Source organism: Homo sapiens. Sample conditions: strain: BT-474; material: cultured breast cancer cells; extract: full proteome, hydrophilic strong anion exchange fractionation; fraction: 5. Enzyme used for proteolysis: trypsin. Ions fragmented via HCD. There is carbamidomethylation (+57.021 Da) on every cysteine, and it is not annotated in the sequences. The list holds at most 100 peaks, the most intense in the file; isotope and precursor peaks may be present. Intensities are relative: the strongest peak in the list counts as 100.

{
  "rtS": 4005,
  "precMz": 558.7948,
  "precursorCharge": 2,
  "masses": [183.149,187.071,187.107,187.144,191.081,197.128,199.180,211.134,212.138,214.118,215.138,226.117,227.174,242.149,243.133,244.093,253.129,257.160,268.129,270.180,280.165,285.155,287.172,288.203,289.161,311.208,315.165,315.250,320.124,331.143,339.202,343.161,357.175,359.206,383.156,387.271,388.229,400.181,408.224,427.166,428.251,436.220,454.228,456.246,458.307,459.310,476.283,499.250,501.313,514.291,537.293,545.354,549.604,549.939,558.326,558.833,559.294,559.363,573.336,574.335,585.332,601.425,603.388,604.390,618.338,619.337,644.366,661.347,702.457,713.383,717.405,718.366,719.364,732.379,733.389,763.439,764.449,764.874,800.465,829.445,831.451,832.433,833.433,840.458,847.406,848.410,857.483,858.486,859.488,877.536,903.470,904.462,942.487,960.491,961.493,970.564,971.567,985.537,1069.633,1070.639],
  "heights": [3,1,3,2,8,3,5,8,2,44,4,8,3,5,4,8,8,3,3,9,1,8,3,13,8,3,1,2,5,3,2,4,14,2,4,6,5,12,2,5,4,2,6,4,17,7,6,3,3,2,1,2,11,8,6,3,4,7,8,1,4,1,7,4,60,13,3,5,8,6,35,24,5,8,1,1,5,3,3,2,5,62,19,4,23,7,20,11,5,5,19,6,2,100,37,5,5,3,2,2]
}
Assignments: 187.071 = int(AD); 214.118 = b2+; 244.093 = int(GAD); 257.160 = a3+; 285.155 = b3+; 288.203 = y2+; 331.143 = int(VCA); 343.161 = int(GADV); 359.206 = y6++; 387.271 = y3+; 400.181 = b4+; 458.307 = y4+; 459.310 = y4+ isotope; 499.250 = b5+; 618.338 = y5+; 619.337 = y5+ isotope; 717.405 = y6+; 832.433 = y7+; 833.433 = y7+ isotope; 903.470 = y8+; 960.491 = y9+; 961.493 = y9+ isotope
Peptide: [+43.0058]-LGADVCAVLR
Confidence: 99%
PTMs: carbamylation on the N-terminus
Precursor error: -0.6 ppm
Cleavages seen: 8 of 9
Species: Homo sapiens
Order not shown by the fragments: L9-R10